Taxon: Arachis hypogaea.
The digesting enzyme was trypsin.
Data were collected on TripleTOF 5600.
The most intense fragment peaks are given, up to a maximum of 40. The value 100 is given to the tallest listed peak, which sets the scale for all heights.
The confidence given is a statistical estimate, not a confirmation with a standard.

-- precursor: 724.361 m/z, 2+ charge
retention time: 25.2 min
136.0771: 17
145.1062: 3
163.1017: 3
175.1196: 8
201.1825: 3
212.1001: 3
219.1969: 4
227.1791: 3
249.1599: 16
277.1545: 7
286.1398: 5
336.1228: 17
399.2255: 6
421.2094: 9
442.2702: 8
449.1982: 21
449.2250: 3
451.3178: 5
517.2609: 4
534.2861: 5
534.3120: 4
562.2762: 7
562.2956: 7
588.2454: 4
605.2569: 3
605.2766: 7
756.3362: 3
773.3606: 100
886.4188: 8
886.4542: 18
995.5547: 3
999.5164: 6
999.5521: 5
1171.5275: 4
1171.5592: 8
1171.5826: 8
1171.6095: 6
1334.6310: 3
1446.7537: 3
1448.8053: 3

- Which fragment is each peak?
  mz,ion
175.1196,y1
605.2766,y5
773.3606,y7
886.4542,y8
999.5164,y9
1171.5826,y11
1334.6310,y12
277.1545,b2
449.1982,b4
562.2956,b5
588.2454,y5-NH3
756.3362,y7-NH3
249.1599,a2
421.2094,a4
286.1398,int(GDI)
399.2255,int(GDII)
136.0771,Imm-Y

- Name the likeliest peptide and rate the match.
  IYGDIIPAPMSDR - almost certain